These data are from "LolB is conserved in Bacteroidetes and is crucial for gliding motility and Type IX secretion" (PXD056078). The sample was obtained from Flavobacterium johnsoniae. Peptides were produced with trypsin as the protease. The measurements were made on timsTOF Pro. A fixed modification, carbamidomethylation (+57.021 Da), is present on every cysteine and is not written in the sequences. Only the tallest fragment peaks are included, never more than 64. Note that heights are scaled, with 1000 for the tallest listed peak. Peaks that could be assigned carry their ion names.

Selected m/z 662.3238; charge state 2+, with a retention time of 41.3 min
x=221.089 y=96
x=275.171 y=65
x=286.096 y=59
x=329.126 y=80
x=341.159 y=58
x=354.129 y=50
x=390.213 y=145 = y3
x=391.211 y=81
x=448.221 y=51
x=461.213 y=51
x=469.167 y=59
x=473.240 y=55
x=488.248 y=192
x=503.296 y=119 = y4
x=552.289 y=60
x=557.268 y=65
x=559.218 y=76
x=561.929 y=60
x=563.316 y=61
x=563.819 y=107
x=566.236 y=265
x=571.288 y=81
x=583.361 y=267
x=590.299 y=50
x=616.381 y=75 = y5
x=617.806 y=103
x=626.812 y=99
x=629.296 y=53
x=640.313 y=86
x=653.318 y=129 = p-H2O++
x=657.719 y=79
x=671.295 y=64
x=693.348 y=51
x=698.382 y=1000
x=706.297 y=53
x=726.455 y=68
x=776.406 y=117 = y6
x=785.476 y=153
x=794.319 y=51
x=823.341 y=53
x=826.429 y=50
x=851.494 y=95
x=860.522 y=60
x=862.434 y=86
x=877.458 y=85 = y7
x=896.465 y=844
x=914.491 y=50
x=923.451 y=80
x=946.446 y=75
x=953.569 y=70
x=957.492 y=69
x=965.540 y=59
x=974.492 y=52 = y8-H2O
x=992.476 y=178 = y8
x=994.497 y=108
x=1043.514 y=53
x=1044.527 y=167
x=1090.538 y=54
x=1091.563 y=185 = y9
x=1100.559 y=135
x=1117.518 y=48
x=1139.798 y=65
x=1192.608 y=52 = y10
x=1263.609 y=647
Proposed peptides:
* MTVDTCIIWGK 90%
Elemental formula: C58H94N14O17S2; Monoisotopic mass: 1322.6363 Da; Precursor mass error: -2.4 ppm; Cleavages seen: 8 of 10; Protein: Pimeloyl-ACP methyl ester carboxylesterase (SAMN05444388_10199, A0A1M5FTS3); Species: Flavobacterium johnsoniae